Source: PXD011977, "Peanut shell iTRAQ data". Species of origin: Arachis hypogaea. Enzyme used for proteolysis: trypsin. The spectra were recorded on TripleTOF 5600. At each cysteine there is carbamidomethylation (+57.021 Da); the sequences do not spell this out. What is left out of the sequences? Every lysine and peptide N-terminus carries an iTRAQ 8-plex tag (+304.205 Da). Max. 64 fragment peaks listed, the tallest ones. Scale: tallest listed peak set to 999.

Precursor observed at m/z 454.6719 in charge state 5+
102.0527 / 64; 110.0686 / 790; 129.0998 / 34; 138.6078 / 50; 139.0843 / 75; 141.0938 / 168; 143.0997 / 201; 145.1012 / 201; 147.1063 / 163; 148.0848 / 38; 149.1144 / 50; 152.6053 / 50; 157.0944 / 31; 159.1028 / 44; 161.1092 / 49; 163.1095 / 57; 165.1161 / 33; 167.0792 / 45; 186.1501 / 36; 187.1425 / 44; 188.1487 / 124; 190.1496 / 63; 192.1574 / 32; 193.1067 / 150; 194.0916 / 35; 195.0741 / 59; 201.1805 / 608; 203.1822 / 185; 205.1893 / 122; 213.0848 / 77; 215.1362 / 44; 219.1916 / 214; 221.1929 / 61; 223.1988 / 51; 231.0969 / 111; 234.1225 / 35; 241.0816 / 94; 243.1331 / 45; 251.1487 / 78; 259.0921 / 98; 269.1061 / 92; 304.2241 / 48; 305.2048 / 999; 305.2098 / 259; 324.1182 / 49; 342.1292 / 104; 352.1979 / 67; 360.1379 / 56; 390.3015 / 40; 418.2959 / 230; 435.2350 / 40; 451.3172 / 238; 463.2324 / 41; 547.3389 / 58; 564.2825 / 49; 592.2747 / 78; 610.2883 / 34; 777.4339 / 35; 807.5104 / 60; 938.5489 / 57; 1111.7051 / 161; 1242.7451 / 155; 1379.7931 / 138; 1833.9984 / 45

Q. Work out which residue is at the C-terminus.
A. That is lysine (K).

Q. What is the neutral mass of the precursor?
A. Taking the proton mass 1.00728 off the m/z and then multiplying by 5 gives 2268.323 Da.

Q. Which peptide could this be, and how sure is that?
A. IEETLHMGGNKK
How sure: 99%

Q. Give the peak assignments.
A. 305.2098 [tag ion], 451.3172 [y1], 418.2959 [b1], 1111.7051 [y5], 1242.7451 [y6], 1379.7931 [y7], 342.1292 [int EET-H2O], 352.1979 [int TLH], 547.3389 [b2], 360.1379 [int EET], 1833.9984 [y11-H2O], 390.3015 [a1], 777.4339 [b4]